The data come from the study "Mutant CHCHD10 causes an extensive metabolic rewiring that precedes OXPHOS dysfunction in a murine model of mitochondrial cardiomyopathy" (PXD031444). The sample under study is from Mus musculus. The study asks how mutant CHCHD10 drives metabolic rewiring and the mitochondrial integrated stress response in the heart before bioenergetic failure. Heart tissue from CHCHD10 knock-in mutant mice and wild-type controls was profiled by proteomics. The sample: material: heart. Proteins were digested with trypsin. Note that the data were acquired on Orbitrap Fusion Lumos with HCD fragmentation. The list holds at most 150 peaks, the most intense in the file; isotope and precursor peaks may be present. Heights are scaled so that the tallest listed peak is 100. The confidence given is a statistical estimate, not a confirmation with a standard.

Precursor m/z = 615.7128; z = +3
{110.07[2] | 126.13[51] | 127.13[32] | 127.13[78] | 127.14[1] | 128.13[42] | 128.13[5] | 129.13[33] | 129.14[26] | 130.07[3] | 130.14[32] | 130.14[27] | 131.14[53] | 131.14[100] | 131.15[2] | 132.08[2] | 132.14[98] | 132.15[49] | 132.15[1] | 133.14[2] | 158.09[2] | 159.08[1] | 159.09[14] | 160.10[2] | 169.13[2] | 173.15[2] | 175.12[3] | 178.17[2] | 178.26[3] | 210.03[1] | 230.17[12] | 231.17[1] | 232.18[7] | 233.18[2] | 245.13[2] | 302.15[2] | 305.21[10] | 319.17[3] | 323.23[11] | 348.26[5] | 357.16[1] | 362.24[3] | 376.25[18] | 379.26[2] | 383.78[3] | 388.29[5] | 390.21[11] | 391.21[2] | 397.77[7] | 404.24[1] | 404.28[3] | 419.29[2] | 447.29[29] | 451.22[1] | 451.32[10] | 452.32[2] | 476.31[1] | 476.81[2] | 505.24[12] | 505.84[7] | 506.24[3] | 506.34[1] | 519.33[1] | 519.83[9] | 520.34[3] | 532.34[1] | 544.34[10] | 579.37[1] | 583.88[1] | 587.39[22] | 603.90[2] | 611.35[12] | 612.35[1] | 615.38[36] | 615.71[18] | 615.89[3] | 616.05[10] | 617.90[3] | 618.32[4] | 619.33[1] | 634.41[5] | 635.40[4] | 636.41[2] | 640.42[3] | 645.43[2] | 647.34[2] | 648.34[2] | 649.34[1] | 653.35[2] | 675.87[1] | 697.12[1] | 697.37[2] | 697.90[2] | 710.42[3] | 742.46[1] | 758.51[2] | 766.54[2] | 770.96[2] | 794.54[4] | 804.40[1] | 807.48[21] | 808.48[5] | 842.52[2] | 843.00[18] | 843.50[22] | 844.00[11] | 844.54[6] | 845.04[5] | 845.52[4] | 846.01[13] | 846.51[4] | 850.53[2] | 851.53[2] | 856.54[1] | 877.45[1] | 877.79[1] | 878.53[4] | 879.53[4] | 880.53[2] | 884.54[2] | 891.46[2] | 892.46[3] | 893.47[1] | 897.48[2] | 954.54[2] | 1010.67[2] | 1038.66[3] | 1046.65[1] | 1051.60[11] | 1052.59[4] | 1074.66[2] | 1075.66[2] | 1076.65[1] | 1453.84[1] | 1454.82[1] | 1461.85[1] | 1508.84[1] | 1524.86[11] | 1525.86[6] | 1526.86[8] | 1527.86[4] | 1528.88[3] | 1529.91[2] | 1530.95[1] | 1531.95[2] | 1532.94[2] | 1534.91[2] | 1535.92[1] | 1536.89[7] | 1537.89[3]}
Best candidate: (tmtpro)-GK(tmtpro)PFPVC(cam)K(tmtpro) [almost certain, 99%]
Modified residues: a TMTpro tag on the N-terminus, a TMTpro tag on K2, carbamidomethylation on C7 and a TMTpro tag on K8
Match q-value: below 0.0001
Source protein: Titin (Ttn, A2ASS6)
Residues: 31951-31958
Taxon: Mus musculus
Labelled peaks: 126.13 is tag reporter | 127.13 is tag reporter | 127.13 is tag reporter | 127.14 is tag reporter | 128.13 is tag reporter | 128.13 is tag reporter | 129.13 is tag reporter | 129.14 is tag reporter | 130.14 is tag reporter | 130.14 is tag reporter | 131.14 is tag reporter | 131.14 is tag reporter | 131.15 is tag reporter | 132.14 is tag reporter | 132.15 is tag reporter | 132.15 is tag reporter | 133.14 is tag reporter | 305.21 is whole tag | 362.24 is b1 | 397.77 is b2^2 | 404.24 is y4^2 | 451.32 is y1 | 452.32 is y1 M+1 | 519.83 is b4^2 | 520.34 is b4^2 M+1 | 611.35 is y2 | 612.35 is y2 M+1 | 615.71 is precursor^3 | 616.05 is precursor^3 M+1 | 617.90 is b6^2 | 710.42 is y3 | 742.46 is y7^2 | 766.54 is a2 | 794.54 is b2 | 807.48 is y4 | 808.48 is y4 M+1 | 954.54 is y5 | 1010.67 is a4 | 1038.66 is b4 | 1051.60 is y6 | 1052.59 is y6 M+1